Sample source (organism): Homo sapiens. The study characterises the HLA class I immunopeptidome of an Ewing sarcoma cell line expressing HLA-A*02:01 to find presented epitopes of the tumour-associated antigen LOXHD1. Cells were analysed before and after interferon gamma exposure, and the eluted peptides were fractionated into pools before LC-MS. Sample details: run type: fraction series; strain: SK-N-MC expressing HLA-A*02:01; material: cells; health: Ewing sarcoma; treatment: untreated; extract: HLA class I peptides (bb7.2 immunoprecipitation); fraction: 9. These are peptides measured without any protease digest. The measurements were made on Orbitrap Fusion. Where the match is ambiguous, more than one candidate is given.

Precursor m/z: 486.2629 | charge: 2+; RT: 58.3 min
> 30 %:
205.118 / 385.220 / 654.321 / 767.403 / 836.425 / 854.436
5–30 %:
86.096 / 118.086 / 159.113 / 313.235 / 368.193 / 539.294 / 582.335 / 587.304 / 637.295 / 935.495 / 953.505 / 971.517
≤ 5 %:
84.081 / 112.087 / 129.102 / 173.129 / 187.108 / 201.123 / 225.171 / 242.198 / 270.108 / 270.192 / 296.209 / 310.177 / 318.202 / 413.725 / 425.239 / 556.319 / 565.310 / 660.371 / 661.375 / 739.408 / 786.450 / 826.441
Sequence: RLDPGDLSV
Confidence: 99%
Elemental formula: C41H70N12O15; Calculated monoisotopic mass: 970.5084 Da; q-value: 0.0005; Protein: Olfactomedin-like protein 2A (OLFML2A, Q68BL7); Position in protein: 552-560; Measured neutral mass: 970.511 Da
Labelled peaks: 654.321 (b6); 854.436 (b8); 767.403 (b7); 385.220 (b3); 205.118 (y2); 836.425 (b8-H2O); 86.096 (immonium L/I); 118.086 (y1); 971.517 (parent); 368.193 (b3-NH3); 539.294 (b5); 637.295 (b6-NH3); 587.304 (y6); 187.108 (y2-H2O); 826.441 (a8); 270.108 (int(DPG)); 201.123 (int(LS)); 173.129 (int(LS-CO)); 739.408 (a7); 318.202 (y3); 270.192 (b2); 242.198 (a2); 112.087 (immonium R-NH3)